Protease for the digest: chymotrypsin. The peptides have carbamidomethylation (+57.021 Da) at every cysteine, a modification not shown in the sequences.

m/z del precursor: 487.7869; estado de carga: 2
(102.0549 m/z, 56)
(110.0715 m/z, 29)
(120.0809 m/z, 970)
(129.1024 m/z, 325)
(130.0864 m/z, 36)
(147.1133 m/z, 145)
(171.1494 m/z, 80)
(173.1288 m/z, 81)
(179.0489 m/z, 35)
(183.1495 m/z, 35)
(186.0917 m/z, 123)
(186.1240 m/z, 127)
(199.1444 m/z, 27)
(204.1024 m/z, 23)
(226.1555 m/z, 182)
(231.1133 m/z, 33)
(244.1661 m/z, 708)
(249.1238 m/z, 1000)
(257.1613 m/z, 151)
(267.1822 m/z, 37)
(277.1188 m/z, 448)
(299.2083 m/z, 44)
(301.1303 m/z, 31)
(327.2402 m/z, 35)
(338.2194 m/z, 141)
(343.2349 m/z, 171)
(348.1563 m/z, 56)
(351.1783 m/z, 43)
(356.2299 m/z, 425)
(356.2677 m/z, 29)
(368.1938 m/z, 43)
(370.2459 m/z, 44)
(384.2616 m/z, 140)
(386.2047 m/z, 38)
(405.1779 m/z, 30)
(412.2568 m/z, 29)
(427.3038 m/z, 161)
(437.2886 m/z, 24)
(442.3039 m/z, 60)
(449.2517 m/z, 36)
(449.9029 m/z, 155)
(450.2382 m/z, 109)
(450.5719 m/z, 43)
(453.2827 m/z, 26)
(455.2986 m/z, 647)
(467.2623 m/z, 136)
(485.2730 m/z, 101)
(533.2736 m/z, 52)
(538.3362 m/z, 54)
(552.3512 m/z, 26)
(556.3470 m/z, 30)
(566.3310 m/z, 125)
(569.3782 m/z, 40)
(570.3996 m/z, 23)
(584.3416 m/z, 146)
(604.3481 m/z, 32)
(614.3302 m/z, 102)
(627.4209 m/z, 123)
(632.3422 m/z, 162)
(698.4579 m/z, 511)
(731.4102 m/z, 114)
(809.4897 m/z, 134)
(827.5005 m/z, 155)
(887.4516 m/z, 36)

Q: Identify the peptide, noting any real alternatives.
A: FEAGKVVPK
Estimated confidence: 99%
Other candidates: none in contention

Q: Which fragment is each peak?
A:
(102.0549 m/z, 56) imm(E)
(110.0715 m/z, 29) unknown
(120.0809 m/z, 970) imm(F)
(129.1024 m/z, 325) y1-H2O
(130.0864 m/z, 36) y1-NH3
(147.1133 m/z, 145) y1
(171.1494 m/z, 80) int. VV-CO
(173.1288 m/z, 81) unknown
(179.0489 m/z, 35) unknown
(183.1495 m/z, 35) unknown
(186.0917 m/z, 123) unknown
(186.1240 m/z, 127) int. GK
(199.1444 m/z, 27) int. VV
(204.1024 m/z, 23) unknown
(226.1555 m/z, 182) y2-H2O
(231.1133 m/z, 33) unknown
(244.1661 m/z, 708) y2
(249.1238 m/z, 1000) a2
(257.1613 m/z, 151) int. AGK
(267.1822 m/z, 37) unknown
(277.1188 m/z, 448) b2
(299.2083 m/z, 44) unknown
(301.1303 m/z, 31) unknown
(327.2402 m/z, 35) int. KVV
(338.2194 m/z, 141) unknown
(343.2349 m/z, 171) y3
(348.1563 m/z, 56) b3
(351.1783 m/z, 43) unknown
(356.2299 m/z, 425) int. AGKV
(356.2677 m/z, 29) unknown
(368.1938 m/z, 43) unknown
(370.2459 m/z, 44) unknown
(384.2616 m/z, 140) int. GKVV
(386.2047 m/z, 38) int. EAGK
(405.1779 m/z, 30) b4
(412.2568 m/z, 29) unknown
(427.3038 m/z, 161) unknown
(437.2886 m/z, 24) unknown
(442.3039 m/z, 60) y4
(449.2517 m/z, 36) unknown
(449.9029 m/z, 155) unknown
(450.2382 m/z, 109) unknown
(450.5719 m/z, 43) unknown
(453.2827 m/z, 26) unknown
(455.2986 m/z, 647) unknown
(467.2623 m/z, 136) unknown
(485.2730 m/z, 101) unknown
(533.2736 m/z, 52) b5
(538.3362 m/z, 54) unknown
(552.3512 m/z, 26) unknown
(556.3470 m/z, 30) unknown
(566.3310 m/z, 125) unknown
(569.3782 m/z, 40) unknown
(570.3996 m/z, 23) y5
(584.3416 m/z, 146) unknown
(604.3481 m/z, 32) a6
(614.3302 m/z, 102) b6-H2O
(627.4209 m/z, 123) y6
(632.3422 m/z, 162) b6
(698.4579 m/z, 511) y7
(731.4102 m/z, 114) b7
(809.4897 m/z, 134) y8-H2O
(827.5005 m/z, 155) y8
(887.4516 m/z, 36) unknown

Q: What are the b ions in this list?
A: b2, b3, b4, b5, b6 and b7.

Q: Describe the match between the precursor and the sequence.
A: Calculated m/z: 487.7871; error: -0.4 ppm.

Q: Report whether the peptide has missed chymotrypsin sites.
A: Missed after F1; count 1.